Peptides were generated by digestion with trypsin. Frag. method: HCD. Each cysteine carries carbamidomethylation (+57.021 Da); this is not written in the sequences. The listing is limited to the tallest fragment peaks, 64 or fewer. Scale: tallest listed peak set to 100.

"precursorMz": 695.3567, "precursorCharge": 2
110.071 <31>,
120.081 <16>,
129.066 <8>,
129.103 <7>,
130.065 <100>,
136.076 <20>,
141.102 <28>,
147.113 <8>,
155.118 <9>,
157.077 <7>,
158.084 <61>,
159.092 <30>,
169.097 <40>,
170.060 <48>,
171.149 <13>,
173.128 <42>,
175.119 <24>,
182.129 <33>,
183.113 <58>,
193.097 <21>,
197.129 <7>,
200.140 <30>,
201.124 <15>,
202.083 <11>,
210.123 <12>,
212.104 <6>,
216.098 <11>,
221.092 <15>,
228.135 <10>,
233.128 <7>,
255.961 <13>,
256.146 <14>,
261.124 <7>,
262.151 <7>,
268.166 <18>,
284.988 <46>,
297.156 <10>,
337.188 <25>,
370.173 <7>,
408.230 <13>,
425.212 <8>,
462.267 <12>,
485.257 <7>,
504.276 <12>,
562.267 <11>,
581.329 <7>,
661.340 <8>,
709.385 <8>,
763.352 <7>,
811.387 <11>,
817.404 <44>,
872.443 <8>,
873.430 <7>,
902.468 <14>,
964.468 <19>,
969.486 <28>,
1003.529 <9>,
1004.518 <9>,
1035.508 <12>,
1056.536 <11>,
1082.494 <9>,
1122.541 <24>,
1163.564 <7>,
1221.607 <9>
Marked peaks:
y7: 817.40
b2: 169.10
a2: 141.10
b4-H2O: 337.19
y10: 1122.54
y1: 175.12
y8: 964.47
b3: 268.17
immonium F: 120.08
y4: 504.28
y9: 1035.51
y11: 1221.61
Candidates:
1. [Delta:H(2)C(2)]-AAVSAFPTDSLER (prob. 0.80)
Observed mass: 1388.699 Da